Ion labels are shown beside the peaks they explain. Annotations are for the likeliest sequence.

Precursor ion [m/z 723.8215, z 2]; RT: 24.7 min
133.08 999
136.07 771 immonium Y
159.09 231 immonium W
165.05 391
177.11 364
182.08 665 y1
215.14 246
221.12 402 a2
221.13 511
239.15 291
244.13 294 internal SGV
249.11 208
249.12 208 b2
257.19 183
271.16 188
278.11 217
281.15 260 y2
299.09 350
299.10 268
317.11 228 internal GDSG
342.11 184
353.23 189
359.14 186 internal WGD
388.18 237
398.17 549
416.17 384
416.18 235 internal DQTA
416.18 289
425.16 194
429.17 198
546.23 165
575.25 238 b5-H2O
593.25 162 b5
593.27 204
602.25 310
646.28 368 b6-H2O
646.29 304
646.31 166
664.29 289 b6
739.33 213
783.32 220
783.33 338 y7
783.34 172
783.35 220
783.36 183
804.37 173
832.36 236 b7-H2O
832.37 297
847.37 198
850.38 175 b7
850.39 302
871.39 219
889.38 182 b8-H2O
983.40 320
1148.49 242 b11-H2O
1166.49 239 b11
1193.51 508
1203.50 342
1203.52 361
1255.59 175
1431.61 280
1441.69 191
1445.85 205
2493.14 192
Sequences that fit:
  TFDQTAWGDSGVY - almost certain, 99%
Modified residues: none | Mass error: +12.8 ppm | Cleavages seen: 6 of 12 | Protein's organism: Homo sapiens | Residues whose order the peaks leave open: T1-F2, D3-T5, G8-G11

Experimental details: The specimen is from Homo sapiens. Experimental condition: run type: fraction series; strain: IHW09061; material: HLA-homozygous B lymphoblastoid cells; medium: RPMI with 15% fetal bovine serum and sodium pyruvate; extract: HLA-DQ-bound peptides (SPVL3 antibody affinity eluate); fraction: RP-HPLC fraction 22. Enzyme: none (no digestion step). The experiment used TripleTOF 5600 as its mass spectrometer.